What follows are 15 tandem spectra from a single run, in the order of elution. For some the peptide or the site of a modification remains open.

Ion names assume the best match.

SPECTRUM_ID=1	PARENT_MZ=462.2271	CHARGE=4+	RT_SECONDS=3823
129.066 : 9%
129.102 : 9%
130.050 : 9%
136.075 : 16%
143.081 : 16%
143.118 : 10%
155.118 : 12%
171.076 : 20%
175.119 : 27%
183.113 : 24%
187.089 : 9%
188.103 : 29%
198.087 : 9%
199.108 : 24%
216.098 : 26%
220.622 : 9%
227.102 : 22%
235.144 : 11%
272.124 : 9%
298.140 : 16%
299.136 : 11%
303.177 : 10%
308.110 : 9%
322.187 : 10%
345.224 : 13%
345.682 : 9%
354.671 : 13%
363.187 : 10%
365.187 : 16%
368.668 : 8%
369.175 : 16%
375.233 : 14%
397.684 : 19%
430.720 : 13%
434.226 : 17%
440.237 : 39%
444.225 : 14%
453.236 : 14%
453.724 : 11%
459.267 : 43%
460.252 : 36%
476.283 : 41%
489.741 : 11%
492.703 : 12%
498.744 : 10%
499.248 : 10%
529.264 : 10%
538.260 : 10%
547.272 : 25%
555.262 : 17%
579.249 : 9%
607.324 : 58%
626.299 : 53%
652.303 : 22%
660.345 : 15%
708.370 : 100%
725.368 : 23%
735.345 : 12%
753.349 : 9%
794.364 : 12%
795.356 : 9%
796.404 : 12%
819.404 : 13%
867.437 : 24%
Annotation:
175.119 → y1
220.622 → y3(2+)
272.124 → EAA internal
298.140 → PEA internal
322.187 → b3
354.671 → y6-17(2+)
363.187 → y6(2+)
365.187 → y10(3+)
368.668 → b7-17(2+)
369.175 → PEAA internal
434.226 → y8(2+)
440.237 → y3
489.741 → y9-18(2+)
498.744 → y9(2+)
499.248 → y9(2+) 13C
538.260 → b5
547.272 → y10(2+)
555.262 → y4
626.299 → y5
652.303 → b6
725.368 → y6
735.345 → b7-18
753.349 → b7
796.404 → y7
867.437 → y8
ID: LAHTDNTPEAAVADH[Carbamidomethyl]AR - 60%

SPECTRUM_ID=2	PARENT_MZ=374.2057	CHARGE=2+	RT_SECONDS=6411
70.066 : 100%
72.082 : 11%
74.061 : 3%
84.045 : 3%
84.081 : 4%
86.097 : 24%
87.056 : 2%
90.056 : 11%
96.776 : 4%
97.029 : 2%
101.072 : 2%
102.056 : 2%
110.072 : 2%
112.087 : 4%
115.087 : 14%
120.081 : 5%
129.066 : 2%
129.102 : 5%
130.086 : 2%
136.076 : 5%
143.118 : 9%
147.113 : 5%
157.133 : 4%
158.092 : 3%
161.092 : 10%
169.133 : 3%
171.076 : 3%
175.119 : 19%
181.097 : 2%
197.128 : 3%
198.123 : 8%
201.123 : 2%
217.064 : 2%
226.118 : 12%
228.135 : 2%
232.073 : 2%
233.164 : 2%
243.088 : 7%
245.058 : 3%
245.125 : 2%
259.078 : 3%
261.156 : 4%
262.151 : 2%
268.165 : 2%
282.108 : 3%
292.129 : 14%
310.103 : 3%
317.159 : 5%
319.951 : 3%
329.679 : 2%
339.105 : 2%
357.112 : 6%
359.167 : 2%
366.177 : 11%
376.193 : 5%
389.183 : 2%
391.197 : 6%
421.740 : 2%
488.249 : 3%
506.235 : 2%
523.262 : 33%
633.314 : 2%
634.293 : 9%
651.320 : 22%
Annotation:
70.066 → immonium P
72.082 → immonium V
84.045 → immonium Q-17
90.056 → y1
101.072 → immonium Q
136.076 → immonium Y
161.092 → y2
268.165 → PVA internal
292.129 → b2
391.197 → b3
488.249 → b4
ID: YQVPVAA - 40%

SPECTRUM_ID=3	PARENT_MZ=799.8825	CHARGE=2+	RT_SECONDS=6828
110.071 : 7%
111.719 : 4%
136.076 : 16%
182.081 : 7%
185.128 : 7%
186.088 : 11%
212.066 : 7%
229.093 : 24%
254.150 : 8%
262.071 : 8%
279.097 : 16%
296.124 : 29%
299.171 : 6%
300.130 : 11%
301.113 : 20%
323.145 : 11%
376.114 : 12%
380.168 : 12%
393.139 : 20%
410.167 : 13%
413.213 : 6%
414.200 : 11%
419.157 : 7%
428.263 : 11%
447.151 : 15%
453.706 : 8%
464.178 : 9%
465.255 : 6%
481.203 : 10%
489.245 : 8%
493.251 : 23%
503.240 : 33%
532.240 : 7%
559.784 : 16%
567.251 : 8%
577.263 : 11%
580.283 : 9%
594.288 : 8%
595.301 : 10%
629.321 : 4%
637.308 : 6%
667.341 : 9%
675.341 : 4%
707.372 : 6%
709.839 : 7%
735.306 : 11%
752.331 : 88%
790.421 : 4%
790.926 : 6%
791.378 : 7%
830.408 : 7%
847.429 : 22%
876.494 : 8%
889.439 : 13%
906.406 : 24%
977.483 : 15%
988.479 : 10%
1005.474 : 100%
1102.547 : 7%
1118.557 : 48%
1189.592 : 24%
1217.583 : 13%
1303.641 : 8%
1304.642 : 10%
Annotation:
110.071 → immonium H
136.076 → immonium Y
182.081 → y1
185.128 → IA internal
186.088 → b2
229.093 → NN internal
254.150 → PGV internal
279.097 → y2-17
296.124 → y2
299.171 → IAN internal
300.130 → ANN internal
323.145 → b3
380.168 → b4
393.139 → y3-17
410.167 → y3
413.213 → IANN internal
453.706 → b10(2+)
464.178 → y4-17
465.255 → a5
481.203 → y4
493.251 → b5
503.240 → b11(2+)
559.784 → b12(2+)
577.263 → y5-17
580.283 → b6
594.288 → y5
595.301 → b13(2+)
637.308 → b7
735.306 → b8-17
752.331 → b8
830.408 → y8-17
847.429 → y8
906.406 → b10
977.483 → a11
1005.474 → b11
1118.557 → b12
1189.592 → b13
1303.641 → b14
1304.642 → b14 13C
ID: ANHGISGDPGVIANNY - 99%
Calculated mass: 1597.7485 Da
Precursor mass error: +1.2 ppm
Explained intensity: 77%
Backbone bonds with an ion: 13 of 15
Residues the ladder does not order: A1-N2, P9-G10

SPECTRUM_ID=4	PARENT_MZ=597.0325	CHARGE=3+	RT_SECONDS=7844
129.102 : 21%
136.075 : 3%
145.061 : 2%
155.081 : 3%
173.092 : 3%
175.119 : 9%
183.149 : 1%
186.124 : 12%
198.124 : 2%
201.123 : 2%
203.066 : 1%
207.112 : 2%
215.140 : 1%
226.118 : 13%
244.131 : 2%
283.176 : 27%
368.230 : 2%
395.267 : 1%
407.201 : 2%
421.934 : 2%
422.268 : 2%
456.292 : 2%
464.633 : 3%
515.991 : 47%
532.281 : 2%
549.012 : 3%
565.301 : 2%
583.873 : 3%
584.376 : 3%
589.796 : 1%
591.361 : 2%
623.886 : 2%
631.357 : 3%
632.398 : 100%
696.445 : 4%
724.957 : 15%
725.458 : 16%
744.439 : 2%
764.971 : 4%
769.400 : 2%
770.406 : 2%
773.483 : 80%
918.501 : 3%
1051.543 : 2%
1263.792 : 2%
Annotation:
145.061 → b2
155.081 → PG internal
175.119 → y1
186.124 → GK internal
201.123 → LS internal
226.118 → b3-18
244.131 → b3
283.176 → PGK internal
515.991 → y15(3+)
549.012 → y16(3+)
583.873 → y11(2+)
584.376 → y11(2+) 13C
591.361 → prec-17(3+)
623.886 → y12-17(2+)
632.398 → y12(2+)
696.445 → y13(2+)
724.957 → y14(2+)
725.458 → y14(2+) 13C
764.971 → y15-17(2+)
773.483 → y15(2+)
1263.792 → y12
ID: GSVPGKPGALLSIR[Methyl]PAVR - 30%

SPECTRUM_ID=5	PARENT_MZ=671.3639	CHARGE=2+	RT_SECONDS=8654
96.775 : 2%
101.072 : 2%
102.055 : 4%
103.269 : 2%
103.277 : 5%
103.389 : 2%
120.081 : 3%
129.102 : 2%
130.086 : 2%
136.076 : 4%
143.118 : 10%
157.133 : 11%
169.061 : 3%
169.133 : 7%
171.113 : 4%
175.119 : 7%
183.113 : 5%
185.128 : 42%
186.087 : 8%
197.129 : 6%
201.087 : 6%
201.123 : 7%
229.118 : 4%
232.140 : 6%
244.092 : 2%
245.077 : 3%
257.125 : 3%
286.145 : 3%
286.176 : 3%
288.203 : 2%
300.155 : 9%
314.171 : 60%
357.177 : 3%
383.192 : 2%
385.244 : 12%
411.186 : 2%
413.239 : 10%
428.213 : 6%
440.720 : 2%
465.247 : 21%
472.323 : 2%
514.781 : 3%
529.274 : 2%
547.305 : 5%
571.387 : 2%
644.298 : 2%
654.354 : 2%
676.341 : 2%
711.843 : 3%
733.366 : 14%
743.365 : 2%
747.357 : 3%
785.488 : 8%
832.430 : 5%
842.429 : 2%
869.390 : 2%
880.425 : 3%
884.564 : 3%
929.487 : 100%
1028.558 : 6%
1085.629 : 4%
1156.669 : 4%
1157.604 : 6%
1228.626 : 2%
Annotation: -
ID: no confident match

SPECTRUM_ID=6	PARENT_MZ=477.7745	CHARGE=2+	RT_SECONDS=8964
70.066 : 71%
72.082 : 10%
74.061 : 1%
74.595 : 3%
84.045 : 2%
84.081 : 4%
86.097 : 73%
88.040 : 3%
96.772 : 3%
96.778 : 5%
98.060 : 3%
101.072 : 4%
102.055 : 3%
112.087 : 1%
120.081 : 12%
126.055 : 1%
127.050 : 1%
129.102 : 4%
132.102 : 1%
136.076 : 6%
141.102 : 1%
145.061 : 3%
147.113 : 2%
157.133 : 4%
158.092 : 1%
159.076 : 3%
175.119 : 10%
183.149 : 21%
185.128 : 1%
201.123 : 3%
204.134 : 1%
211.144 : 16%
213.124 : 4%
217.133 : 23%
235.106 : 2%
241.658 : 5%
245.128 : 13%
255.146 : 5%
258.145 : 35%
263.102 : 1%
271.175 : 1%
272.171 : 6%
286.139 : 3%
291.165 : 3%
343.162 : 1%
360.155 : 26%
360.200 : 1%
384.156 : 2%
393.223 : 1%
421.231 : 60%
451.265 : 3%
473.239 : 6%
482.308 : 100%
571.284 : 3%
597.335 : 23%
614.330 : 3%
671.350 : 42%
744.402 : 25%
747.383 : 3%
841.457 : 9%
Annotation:
70.066 → immonium P
86.097 → immonium L/I
88.040 → immonium D
112.087 → immonium R-17
120.081 → immonium F
158.092 → y1-17
175.119 → y1
183.149 → a2
211.144 → b2
217.133 → PF-28 internal
235.106 → FD-28 internal
241.658 → y4(2+)
245.128 → PF internal
255.146 → y2-17
263.102 → FD internal
272.171 → y2
360.155 → PFD internal
421.231 → y7(2+)
473.239 → b4
482.308 → y4
597.335 → y5
744.402 → y6
841.457 → y7
ID: LPFDPLPR - 99%
Calculated mass: 953.5335 Da
Precursor mass error: +1.0 ppm
Explained intensity: 75%
Backbone bonds with an ion: 6 of 7
Residues the ladder does not order: P5-L6

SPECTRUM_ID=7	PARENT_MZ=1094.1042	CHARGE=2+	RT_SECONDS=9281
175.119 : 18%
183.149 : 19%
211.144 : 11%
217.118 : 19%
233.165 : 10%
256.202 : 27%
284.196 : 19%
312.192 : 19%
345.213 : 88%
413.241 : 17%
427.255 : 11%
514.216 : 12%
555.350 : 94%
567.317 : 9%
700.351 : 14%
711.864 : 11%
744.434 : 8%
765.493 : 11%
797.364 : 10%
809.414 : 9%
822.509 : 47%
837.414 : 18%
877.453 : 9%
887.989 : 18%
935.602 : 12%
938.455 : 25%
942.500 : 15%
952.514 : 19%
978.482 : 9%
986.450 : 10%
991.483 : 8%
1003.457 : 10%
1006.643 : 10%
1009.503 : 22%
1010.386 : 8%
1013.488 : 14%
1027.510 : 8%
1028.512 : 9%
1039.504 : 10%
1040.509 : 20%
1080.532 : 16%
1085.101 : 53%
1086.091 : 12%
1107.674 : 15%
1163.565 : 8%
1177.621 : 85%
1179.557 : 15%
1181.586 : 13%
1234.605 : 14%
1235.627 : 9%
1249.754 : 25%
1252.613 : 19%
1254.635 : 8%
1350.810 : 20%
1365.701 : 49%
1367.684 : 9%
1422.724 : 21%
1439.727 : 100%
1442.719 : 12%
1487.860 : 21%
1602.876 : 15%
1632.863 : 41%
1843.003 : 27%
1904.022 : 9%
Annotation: -
ID: none found

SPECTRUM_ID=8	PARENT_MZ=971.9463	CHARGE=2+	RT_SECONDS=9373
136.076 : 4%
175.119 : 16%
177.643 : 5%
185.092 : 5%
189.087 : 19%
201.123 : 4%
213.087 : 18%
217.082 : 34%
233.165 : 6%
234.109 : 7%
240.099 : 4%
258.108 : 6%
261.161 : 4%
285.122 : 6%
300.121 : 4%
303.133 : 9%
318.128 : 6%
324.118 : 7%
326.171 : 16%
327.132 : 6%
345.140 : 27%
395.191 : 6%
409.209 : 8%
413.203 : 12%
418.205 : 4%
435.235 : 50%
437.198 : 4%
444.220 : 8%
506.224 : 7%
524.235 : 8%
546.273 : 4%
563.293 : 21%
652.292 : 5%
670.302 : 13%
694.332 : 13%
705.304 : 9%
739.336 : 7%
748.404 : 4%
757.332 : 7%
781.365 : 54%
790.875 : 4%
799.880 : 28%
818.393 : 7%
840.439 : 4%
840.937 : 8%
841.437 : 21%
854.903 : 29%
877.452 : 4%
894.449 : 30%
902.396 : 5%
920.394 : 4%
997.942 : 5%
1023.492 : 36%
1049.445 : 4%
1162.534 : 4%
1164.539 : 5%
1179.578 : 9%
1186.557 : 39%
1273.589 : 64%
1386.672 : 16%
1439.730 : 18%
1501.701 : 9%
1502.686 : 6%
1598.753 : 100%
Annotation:
136.076 → immonium Y
175.119 → y1
201.123 → LS internal
213.087 → b2-18
240.099 → E[Methyl]N-18 internal
258.108 → E[Methyl]N internal
326.171 → PDL internal
327.132 → b3-18
345.140 → b3
413.203 → PDLS internal
418.205 → y3-17
435.235 → y3
546.273 → y4-17
563.293 → y4
652.292 → b6-18
670.302 → b6
694.332 → y5
705.304 → PDLSYE internal
757.332 → b7
781.365 → y6
790.875 → y13-18(2+)
799.880 → y13(2+)
894.449 → y7
902.396 → b8-18
920.394 → b8
1023.492 → y8
1049.445 → b9
1162.534 → b10
1186.557 → y9
1273.589 → y10
1386.672 → y11
1501.701 → y12
1598.753 → y13
ID: SE[Methyl]NPDLSYEISMQP[Oxidation]FR - 90%
Calculated mass: 1941.8778 Da
Precursor mass error: +0.1 ppm
Explained intensity: 69%
Backbone bonds with an ion: 12 of 15
Residues the ladder does not order: S1-N3, P14-F15

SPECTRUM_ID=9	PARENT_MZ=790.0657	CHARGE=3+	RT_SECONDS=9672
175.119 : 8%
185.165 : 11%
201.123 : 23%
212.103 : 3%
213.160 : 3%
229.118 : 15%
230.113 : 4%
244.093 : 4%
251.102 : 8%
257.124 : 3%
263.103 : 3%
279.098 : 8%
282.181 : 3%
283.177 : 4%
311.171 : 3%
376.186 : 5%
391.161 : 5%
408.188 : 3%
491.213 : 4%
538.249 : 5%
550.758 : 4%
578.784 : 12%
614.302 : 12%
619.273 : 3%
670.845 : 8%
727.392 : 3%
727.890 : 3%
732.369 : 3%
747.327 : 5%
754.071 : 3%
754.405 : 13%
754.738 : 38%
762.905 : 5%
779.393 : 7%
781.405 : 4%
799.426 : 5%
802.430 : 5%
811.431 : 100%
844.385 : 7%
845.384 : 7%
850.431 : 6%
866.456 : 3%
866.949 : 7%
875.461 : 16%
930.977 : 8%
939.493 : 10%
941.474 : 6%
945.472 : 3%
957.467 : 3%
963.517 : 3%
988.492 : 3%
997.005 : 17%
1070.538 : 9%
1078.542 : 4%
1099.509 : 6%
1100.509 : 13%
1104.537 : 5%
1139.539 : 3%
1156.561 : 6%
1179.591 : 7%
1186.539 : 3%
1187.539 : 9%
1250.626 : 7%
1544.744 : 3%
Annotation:
175.119 → y1
201.123 → a2
212.103 → PGG internal
229.118 → b2
244.093 → DQ internal
257.124 → QQ internal
263.103 → FD internal
282.181 → PAL internal
376.186 → b3
391.161 → FDQ internal
491.213 → b4
578.784 → y10(2+)
614.302 → y11(2+)
619.273 → b5
670.845 → y12(2+)
727.392 → y13(2+)
727.890 → y13(2+) 13C
747.327 → b6
762.905 → y14(2+)
802.430 → y15-18(2+)
811.431 → y15(2+)
844.385 → b7
845.384 → b7 13C
866.456 → y16-18(2+)
866.949 → y16-17(2+)
875.461 → y16(2+)
930.977 → y17-17(2+)
939.493 → y17(2+)
945.472 → y7
988.492 → y18-17(2+)
997.005 → y18(2+)
1070.538 → y19(2+)
1139.539 → y10-17
1156.561 → y10
ID: DLFDQQPALIAPGGNAYT[Formyl]HRR - 75%

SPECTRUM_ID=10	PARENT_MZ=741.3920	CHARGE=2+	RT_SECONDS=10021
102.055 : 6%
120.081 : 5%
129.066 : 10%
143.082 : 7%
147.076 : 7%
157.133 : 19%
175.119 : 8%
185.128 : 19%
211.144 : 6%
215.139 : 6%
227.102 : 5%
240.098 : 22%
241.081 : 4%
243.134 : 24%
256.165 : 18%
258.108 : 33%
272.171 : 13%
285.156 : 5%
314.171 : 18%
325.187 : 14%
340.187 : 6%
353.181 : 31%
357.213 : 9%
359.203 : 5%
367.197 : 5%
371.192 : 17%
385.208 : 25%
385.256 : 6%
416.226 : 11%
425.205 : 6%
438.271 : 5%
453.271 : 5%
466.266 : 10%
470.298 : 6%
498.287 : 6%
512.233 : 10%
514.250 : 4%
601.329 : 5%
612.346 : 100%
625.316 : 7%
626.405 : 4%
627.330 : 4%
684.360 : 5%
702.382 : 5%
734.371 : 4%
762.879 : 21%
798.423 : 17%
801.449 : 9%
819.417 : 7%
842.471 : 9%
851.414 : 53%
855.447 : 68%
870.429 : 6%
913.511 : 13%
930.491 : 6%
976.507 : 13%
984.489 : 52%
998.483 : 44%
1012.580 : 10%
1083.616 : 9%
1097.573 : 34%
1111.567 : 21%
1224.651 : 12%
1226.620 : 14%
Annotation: -
ID: no peptide assigned

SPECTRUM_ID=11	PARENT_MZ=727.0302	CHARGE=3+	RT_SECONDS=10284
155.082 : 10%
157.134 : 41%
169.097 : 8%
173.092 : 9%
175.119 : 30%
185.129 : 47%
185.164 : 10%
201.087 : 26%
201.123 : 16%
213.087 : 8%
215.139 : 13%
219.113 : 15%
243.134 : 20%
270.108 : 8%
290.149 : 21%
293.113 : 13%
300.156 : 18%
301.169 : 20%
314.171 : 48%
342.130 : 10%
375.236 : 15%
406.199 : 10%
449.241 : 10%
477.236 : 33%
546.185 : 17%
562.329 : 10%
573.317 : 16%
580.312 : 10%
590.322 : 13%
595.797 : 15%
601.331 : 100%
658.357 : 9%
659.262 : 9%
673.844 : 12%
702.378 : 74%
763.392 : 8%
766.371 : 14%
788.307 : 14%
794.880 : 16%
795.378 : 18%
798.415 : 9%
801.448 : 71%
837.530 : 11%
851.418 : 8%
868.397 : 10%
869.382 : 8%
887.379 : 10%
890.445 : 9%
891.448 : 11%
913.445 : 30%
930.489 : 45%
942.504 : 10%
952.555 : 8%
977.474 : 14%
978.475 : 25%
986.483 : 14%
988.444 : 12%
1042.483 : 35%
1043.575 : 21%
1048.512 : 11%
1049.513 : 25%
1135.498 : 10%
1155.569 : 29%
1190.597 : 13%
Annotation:
155.082 → GP internal
157.134 → a2
175.119 → y1
185.129 → b2
201.123 → VT internal
213.087 → PD internal
215.139 → LE-28 internal
243.134 → LE internal
270.108 → GPD internal
293.113 → EY internal
301.169 → y5(2+)
314.171 → b3
342.130 → PDE internal
375.236 → y3
406.199 → LEY internal
449.241 → a4
477.236 → b4
590.322 → b5
601.331 → y5
702.378 → y6
766.371 → y13(2+)
794.880 → y14(2+)
795.378 → y14(2+) 13C
801.448 → y7
851.418 → y15(2+)
930.489 → y8
1043.575 → y9
1135.498 → b10
ID: ALEYIGPDEM[Oxidation]LEVTPESIR via the M+1 peak - 95%
Calculated mass: 2177.0562 Da
Explained intensity: 59%
Backbone bonds with an ion: 12 of 18
Residues the ladder does not order: A1-L2, P7-M10, P15-E16, S17-I18

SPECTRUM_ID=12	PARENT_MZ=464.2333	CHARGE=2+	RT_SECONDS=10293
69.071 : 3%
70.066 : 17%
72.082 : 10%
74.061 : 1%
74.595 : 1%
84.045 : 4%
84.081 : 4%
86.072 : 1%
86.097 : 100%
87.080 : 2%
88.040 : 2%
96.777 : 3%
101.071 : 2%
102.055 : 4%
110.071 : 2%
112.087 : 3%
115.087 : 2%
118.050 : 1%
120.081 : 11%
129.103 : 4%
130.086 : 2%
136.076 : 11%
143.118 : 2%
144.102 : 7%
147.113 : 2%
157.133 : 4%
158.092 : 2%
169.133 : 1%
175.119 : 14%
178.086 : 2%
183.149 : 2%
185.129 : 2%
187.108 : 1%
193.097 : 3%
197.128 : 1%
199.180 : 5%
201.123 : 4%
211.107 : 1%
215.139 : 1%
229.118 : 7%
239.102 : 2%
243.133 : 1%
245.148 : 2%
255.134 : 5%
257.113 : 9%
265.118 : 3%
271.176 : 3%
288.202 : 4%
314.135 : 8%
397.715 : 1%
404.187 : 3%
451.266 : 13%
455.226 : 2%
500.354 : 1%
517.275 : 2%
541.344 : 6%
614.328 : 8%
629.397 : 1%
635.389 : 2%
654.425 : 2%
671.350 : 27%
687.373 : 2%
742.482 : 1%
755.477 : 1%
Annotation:
72.082 → immonium V
86.097 → immonium L/I
88.040 → immonium D
112.087 → immonium R-17
136.076 → immonium Y
158.092 → y1-17
175.119 → y1
229.118 → a2
239.102 → b2-18
257.113 → b2
271.176 → y2-17
288.202 → y2
314.135 → b3
451.266 → y3
455.226 → prec-18(2+)
614.328 → y4
671.350 → y5
ID: [Acetyl]-DVGYYLR - 85%
Calculated mass: 926.4498 Da
Precursor mass error: +2.4 ppm
Explained intensity: 62%
Backbone bonds with an ion: 5 of 6
Residues the ladder does not order: D1-V2

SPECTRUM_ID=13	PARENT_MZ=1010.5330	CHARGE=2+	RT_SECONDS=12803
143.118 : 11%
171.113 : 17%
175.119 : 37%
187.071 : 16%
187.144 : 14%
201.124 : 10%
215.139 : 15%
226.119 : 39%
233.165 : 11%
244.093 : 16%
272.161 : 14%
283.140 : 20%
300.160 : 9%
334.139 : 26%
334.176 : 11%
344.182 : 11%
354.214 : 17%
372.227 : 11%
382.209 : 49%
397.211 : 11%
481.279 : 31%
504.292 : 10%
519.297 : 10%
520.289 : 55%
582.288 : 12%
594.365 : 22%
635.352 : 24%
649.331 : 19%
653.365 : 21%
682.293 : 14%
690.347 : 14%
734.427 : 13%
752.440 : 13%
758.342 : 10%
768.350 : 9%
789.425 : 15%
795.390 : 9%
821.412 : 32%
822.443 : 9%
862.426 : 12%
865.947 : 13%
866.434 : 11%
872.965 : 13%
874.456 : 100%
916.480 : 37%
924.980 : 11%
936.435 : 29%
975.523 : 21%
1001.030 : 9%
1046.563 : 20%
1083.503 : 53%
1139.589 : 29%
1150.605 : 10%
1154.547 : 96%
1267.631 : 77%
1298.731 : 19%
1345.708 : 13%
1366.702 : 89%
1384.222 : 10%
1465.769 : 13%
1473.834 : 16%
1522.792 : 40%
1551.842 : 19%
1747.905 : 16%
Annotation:
143.118 → a2
171.113 → b2
175.119 → y1
201.124 → LS internal
226.119 → PQ internal
283.140 → PQG internal
334.139 → AFD internal
520.289 → y4
635.352 → b7-18
649.331 → y5
653.365 → b7
734.427 → b8-18
821.412 → y7
924.980 → y17(2+)
936.435 → y8
1001.030 → prec-18(2+)
1083.503 → y9
1154.547 → y10
1267.631 → y11
1366.702 → y12
ID: GLSPQGIVIAFDTAEPTFR via the M+1 peak - 99%
Calculated mass: 2018.0473 Da
Explained intensity: 46%
Backbone bonds with an ion: 10 of 18
Residues the ladder does not order: G1-L2, S3-I7, T13-A14, P16-F18

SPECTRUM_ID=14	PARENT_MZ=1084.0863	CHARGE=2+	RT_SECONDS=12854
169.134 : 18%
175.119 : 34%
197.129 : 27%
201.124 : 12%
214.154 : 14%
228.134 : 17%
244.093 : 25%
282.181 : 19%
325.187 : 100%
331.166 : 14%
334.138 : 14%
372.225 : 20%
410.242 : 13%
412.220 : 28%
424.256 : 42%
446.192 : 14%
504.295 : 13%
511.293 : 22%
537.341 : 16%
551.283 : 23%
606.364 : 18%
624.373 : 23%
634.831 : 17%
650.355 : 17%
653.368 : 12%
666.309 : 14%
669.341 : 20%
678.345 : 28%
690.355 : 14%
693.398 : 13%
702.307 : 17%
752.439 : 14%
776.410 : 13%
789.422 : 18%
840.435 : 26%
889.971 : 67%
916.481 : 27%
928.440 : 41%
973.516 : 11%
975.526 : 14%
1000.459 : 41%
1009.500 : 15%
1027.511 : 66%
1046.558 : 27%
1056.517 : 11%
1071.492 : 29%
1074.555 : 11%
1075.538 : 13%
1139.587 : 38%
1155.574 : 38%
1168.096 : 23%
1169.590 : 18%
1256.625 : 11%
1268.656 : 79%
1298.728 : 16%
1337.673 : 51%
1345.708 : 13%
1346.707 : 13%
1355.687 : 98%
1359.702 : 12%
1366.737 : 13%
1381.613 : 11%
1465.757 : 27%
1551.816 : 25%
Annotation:
169.134 → a2
197.129 → b2
325.187 → PVQ internal
412.220 → SPVQ internal
424.256 → PVQV internal
537.341 → PVQVI internal
551.283 → b5
624.373 → PVQVIS internal
650.355 → b6
666.309 → PPEQVD internal
928.440 → b8
1009.500 → b9-18
1027.511 → b9
1155.574 → b10
1268.656 → b11
1337.673 → b12-18
1355.687 → b12
1551.816 → b14
ID: VPPEQVDYVQLSPVQVISVA - 85%; PVPEQVDYVQLSPVQVISVA - 5%
The order of two neighbouring residues is in doubt.
Calculated mass: 2166.1572 Da
Precursor mass error: +0.4 ppm
Explained intensity: 45%
Backbone bonds with an ion: 9 of 19
Residues the ladder does not order: V1-P2, P3-Q5, D7-Y8, P13-V14, Q15-A20

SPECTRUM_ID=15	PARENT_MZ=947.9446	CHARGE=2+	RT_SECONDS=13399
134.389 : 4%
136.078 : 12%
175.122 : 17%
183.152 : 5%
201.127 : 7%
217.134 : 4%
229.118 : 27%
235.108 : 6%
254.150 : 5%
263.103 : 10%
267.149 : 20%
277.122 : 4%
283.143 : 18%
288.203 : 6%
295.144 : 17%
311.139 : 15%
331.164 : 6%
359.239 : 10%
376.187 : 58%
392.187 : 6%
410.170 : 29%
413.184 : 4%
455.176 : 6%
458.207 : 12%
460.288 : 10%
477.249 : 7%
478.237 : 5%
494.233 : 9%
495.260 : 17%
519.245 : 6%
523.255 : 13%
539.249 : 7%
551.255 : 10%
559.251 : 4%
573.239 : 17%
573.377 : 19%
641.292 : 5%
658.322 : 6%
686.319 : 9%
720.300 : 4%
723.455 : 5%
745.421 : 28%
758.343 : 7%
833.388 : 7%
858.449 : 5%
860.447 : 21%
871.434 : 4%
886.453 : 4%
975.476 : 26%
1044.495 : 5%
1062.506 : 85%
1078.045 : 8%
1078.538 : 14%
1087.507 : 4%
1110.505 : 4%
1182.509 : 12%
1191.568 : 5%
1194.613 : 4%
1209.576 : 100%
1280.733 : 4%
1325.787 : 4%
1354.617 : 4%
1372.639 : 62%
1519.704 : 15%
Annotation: -
ID: unknown

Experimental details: Conditions of this sample: organism: Synechococcus; treatment: cyanophage infection. Proteins were cut into peptides with trypsin. Peptides were fragmented with HCD and the spectra were recorded on Q Exactive.